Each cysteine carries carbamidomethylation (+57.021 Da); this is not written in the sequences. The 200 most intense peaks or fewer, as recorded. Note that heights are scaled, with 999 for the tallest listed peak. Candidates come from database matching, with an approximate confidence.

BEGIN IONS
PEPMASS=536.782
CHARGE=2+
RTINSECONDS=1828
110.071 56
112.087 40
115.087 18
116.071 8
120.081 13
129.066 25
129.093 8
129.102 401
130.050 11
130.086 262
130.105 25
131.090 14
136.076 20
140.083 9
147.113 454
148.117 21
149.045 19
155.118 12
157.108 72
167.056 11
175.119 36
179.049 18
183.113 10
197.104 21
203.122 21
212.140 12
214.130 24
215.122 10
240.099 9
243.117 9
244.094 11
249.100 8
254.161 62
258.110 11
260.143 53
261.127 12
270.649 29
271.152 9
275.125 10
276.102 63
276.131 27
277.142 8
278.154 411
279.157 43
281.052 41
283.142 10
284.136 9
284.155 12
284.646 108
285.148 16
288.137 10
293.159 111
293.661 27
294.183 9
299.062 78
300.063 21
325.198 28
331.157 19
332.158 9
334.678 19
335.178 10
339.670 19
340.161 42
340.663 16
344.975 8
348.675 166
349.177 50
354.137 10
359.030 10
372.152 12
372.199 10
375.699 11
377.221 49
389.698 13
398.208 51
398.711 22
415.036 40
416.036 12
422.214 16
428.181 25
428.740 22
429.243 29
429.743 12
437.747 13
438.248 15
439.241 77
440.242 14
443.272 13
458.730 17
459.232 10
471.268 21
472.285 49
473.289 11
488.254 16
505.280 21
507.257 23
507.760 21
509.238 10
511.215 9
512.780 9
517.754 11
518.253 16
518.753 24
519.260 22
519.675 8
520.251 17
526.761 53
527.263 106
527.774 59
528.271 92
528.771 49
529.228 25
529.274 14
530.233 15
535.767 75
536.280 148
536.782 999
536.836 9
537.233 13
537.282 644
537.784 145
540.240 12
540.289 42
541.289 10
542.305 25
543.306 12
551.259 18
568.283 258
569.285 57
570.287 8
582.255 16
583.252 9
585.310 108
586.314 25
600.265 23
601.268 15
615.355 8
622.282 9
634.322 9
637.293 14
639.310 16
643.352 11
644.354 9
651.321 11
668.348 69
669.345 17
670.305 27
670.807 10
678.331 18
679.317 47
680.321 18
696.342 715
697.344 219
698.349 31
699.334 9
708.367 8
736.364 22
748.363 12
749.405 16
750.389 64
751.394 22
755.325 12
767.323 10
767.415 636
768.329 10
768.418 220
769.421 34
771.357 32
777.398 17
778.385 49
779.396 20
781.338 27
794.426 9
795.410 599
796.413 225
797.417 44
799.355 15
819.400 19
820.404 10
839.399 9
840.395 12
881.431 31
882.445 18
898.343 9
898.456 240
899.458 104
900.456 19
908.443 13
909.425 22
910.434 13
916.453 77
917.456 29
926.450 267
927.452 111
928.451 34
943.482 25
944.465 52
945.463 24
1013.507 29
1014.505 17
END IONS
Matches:
1. RPANEQVMK [near certain, 99%]
PTMs: none | Theoretical neutral mass: 1071.5495 Da | Cleavages seen: 8 of 8 | Neutral mass: 1071.549 Da | Residues the ladder does not order: none
Ions assigned:
mz,ion
112.087,imm R-NH3
129.102,y1-H2O
130.086,y1-NH3
130.105,y1-H2O isotope
131.090,y1-NH3 isotope
147.113,y1
148.117,y1 isotope
240.099,int(EQ-H2O)
244.094,int(NE)
254.161,b2
258.110,int(EQ)
260.143,y2-H2O
261.127,y2-NH3
276.131,b5-NH3++
278.154,y2
279.157,y2 isotope
283.142,int(PAN)
284.646,b5++
285.148,b5++ isotope
325.198,b3
339.670,b6-H2O++
340.161,b6-NH3++
340.663,b6-NH3++ isotope
348.675,b6++
349.177,b6++ isotope
372.152,int(NEQ)
377.221,y3
389.698,b7-NH3++
398.208,b7++
398.711,b7++ isotope
422.214,b4-NH3
439.241,b4
440.242,b4 isotope
458.730,y8++
459.232,y8++ isotope
488.254,y4-NH3
505.280,y4
527.774,precursor-H2O++
536.782,precursor++
537.282,precursor++ isotope
537.784,precursor++ 2nd isotope
540.240,int(PANEQ)
540.289,a5
541.289,a5 isotope
551.259,b5-NH3
568.283,b5
569.285,b5 isotope
570.287,b5 2nd isotope
634.322,y5
639.310,int(PANEQV)
668.348,a6
669.345,a6 isotope
678.331,b6-H2O
679.317,b6-NH3
680.321,b6-NH3 isotope
696.342,b6
697.344,b6 isotope
698.349,b6 2nd isotope
748.363,y6
767.415,a7
768.418,a7 isotope
769.421,a7 2nd isotope
777.398,b7-H2O
778.385,b7-NH3
795.410,b7
796.413,b7 isotope
797.417,b7 2nd isotope
819.400,y7
820.404,y7 isotope
898.456,a8
899.458,a8 isotope
900.456,a8 2nd isotope
908.443,b8-H2O
909.425,b8-NH3
910.434,b8-NH3 isotope
916.453,y8
917.456,y8 isotope
926.450,b8
927.452,b8 isotope
928.451,b8 2nd isotope

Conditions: The digest was prepared with trypsin. Instrument and fragmentation method: Orbitrap Exploris 480, HCD.